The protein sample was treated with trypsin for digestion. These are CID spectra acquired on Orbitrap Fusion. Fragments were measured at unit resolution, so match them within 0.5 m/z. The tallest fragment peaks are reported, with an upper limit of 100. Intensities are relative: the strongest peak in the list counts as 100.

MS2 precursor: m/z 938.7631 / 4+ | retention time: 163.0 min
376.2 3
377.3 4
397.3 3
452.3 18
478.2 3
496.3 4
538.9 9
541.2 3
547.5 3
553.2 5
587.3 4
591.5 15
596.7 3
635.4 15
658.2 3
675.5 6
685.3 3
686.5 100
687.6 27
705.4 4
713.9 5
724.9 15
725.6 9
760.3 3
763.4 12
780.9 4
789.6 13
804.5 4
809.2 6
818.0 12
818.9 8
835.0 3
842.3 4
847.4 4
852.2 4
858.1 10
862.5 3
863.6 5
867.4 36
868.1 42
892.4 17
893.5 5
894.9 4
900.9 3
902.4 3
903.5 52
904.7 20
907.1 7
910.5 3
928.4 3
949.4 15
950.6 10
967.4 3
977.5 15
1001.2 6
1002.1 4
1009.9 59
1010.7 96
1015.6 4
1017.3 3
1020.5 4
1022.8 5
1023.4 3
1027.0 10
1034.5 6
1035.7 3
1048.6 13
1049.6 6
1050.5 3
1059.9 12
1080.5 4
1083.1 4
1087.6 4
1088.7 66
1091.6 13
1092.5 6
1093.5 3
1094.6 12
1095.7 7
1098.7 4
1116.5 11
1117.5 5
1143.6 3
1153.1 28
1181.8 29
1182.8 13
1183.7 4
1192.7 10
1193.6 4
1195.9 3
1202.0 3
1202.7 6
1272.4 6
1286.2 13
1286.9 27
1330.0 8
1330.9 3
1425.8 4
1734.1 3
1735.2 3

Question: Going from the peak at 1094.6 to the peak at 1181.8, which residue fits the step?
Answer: Spacing 87.2 -> serine (S), residue mass 87.0.

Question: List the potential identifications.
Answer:
- [TMT6plex]-FPLVPPTLSPAVEGVPEVGETTITGMPTNSQK[TMT6plex] | 0.99

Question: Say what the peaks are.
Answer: y1 = 376.2, b1 = 377.3, y6^2+ = 452.3, b3 = 587.3, y3 = 591.5, b4 = 686.5, b4 13C = 687.6, y4 = 705.4, b13^2+ or y5-NH3 = 789.6, b14^2+ = 818.0, y6 = 903.5, y6 13C = 904.7, y17^2+ = 1009.9, y7 = 1034.5, y7 13C = 1035.7, y18^2+ = 1059.9, y8 = 1091.6, y8 13C = 1092.5, b8 = 1094.6, b8 13C = 1095.7, y20^2+ = 1153.1, b9 = 1181.8, b9 13C = 1182.8, y9 = 1192.7, y9 13C = 1193.6, y23^2+ = 1286.2, b15 = 1734.1, b15 13C = 1735.2

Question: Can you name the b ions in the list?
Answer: b1, b3, b4, b8, b9, b14 and b15.

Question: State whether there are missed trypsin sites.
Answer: There are none.

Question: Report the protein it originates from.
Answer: Ribosome biogenesis protein YTM1 (PAPYR_5382, A0ABQ8UKU6), residues 436 to 467.

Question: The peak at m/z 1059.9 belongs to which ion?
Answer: m/z 1059.9 represents y18^2+, namely the last 18 residues (VPEVGETTITGMPTNSQK), charge 2+.